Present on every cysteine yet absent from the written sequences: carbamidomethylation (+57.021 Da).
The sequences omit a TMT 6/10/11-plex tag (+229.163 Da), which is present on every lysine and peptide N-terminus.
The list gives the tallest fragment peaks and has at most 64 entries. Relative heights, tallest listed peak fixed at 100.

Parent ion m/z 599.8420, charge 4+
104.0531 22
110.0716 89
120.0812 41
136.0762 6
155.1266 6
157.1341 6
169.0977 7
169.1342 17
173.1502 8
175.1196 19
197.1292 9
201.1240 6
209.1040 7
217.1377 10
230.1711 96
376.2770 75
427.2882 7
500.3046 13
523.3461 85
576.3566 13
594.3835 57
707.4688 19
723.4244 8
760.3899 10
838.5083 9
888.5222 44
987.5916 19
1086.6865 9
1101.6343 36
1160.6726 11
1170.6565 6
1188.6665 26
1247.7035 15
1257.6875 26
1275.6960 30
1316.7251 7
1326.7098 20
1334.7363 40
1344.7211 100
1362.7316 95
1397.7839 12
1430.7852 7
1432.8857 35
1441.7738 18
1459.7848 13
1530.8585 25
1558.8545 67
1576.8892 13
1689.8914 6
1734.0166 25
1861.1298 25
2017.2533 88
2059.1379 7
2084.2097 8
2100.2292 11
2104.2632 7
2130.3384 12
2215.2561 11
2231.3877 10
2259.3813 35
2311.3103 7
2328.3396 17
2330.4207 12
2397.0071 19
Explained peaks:
- y1, 376.28
- y2, 523.35
- y3, 594.38
- y4, 707.47
- y5, 838.51
- b4, 888.52
- b5, 987.59
- b6, 1101.63
- b7, 1188.67
- b8, 1275.70
- b9, 1362.73
- b10, 1459.78
- b11, 1558.85
- b12, 1689.89
- b7-H2O, 1170.66
- b8-H2O, 1257.69
- b9-H2O, 1344.72
- b10-H2O, 1441.77
- a7, 1160.67
- a8, 1247.70
- a9, 1334.74
- a11, 1530.86
- internal PV-CO, 169.13
- internal PV, 197.13
- M immonium, 104.05
- F immonium, 120.08
- cleaved tag, 230.17
Top hit: EGKDVNSSSPVMLAFK (0.99)
Formula: C98[13C]12H181N22[15N]3O31S; Theoretical neutral mass: 2395.3390 Da; Intensity explained: 62%; Bonds covered: 12 of 15; From protein: Translin-associated protein X (TSNAX, Q99598); Neutral mass: 2395.339 Da; Stretches of unproven order: E1-D4

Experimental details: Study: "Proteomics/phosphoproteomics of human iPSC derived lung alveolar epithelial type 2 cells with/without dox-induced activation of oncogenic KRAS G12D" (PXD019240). The analysed material came from Homo sapiens. Digest: trypsin. Data were collected on Q Exactive HF-X. These are deconvoluted peaks, so an ion of higher charge, the precursor included, can appear at its 1+ m/z.